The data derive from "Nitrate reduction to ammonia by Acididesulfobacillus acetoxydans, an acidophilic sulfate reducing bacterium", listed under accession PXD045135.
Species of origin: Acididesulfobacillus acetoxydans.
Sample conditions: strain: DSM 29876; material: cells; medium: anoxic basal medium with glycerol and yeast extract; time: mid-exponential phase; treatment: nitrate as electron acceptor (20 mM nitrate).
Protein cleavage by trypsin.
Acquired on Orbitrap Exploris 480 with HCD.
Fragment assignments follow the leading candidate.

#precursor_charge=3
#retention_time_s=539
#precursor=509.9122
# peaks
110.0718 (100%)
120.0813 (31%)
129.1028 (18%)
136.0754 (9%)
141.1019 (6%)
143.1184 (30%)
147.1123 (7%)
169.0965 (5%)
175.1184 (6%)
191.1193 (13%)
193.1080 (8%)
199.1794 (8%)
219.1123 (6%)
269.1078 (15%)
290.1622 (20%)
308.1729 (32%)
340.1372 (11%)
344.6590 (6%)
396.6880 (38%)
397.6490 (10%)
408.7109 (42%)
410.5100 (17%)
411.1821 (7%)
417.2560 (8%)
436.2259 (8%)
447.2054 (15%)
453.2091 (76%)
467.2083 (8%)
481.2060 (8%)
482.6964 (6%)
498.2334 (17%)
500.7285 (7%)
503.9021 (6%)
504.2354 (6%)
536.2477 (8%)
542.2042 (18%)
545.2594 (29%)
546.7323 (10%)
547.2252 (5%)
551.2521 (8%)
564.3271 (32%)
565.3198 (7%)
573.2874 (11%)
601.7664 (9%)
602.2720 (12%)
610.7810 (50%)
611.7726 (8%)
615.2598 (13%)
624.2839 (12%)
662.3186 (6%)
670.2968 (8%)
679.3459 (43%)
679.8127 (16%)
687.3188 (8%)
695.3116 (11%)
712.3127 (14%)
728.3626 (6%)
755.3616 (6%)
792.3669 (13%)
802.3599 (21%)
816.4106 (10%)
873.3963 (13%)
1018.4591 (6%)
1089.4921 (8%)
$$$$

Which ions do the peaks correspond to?
y1 +K at 147.11, y3 +NR at 417.26, y4 +F at 564.33, y5 +D at 679.35, y6 +H at 816.41, y6 2+ at 408.71, y8 +SD at 1018.46, y9 +A at 1089.49, y9 2+ at 545.26, y10 2+ +M at 610.78, y11 3+ +H at 453.21, b3 +GLH at 308.17, b7 at 712.31, b9 2+ +HD at 482.70, y1-H2O at 129.10, y5-NH3 at 662.32, y8-H2O 2+ at 500.73, y9-H2O 2+ at 536.25, y10-H2O 2+ at 601.77, y10-NH3 2+ at 602.27, y11-H2O 2+ at 670.30, b3-H2O at 290.16, b10-H2O 2+ at 547.23, a2 at 143.12, p-H2O 3+ at 503.90, p-NH3 3+ at 504.24, int. HM at 269.11, H immonium at 110.07, F immonium at 120.08

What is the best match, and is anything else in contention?
1) GLHMASDHDFNRK (prob. 0.99)